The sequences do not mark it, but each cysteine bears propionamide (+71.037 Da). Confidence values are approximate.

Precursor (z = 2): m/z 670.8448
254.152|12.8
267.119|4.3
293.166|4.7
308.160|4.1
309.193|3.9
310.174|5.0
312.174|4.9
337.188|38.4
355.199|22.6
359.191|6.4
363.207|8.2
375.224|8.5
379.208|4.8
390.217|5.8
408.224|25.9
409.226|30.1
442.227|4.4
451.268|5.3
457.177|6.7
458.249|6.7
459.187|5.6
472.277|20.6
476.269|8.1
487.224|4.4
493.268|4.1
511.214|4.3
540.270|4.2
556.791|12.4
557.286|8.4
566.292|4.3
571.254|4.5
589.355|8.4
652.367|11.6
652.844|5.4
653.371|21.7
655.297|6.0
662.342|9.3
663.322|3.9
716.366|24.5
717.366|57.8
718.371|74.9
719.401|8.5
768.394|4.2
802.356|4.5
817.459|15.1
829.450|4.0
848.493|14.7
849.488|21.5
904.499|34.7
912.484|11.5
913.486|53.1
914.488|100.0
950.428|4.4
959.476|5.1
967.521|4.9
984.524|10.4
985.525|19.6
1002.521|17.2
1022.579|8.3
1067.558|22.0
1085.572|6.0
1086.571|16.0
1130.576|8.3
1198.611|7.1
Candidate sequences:
* AAMYSVEITVEK (strong, 90%)
Mods: none | Elemental formula: C59H97N13O20S | Bonds covered: 7 of 11 | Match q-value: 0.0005 | Protein match: Paralemmin-1 (PALM, O75781)
Peak assignments:
254.152|12.8 ?
267.119|4.3 ?
293.166|4.7 ?
308.160|4.1 ?
309.193|3.9 ?
310.174|5.0 ?
312.174|4.9 ?
337.188|38.4 ?
355.199|22.6 ?
359.191|6.4 ?
363.207|8.2 ?
375.224|8.5 y3
379.208|4.8 ?
390.217|5.8 ?
408.224|25.9 ?
409.226|30.1 ?
442.227|4.4 ?
451.268|5.3 ?
457.177|6.7 ?
458.249|6.7 ?
459.187|5.6 ?
472.277|20.6 ?
476.269|8.1 y4
487.224|4.4 ?
493.268|4.1 ?
511.214|4.3 ?
540.270|4.2 ?
556.791|12.4 ?
557.286|8.4 ?
566.292|4.3 ?
571.254|4.5 ?
589.355|8.4 y5
652.367|11.6 ?
652.844|5.4 ?
653.371|21.7 ?
655.297|6.0 ?
662.342|9.3 ?
663.322|3.9 ?
716.366|24.5 ?
717.366|57.8 ?
718.371|74.9 ?
719.401|8.5 ?
768.394|4.2 ?
802.356|4.5 ?
817.459|15.1 y7
829.450|4.0 ?
848.493|14.7 ?
849.488|21.5 ?
904.499|34.7 y8
912.484|11.5 ?
913.486|53.1 ?
914.488|100.0 ?
950.428|4.4 ?
959.476|5.1 ?
967.521|4.9 ?
984.524|10.4 ?
985.525|19.6 ?
1002.521|17.2 ?
1022.579|8.3 ?
1067.558|22.0 y9
1085.572|6.0 ?
1086.571|16.0 ?
1130.576|8.3 ?
1198.611|7.1 y10

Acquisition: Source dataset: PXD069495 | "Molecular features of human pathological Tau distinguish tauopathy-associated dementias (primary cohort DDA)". This one is from Homo sapiens. Experimental condition: material: cerebral cortex; clinical group: chronic traumatic encephalopathy; extract: sarkosyl-insoluble fraction. Proteins were digested with trypsin. Acquired on timsTOF Pro.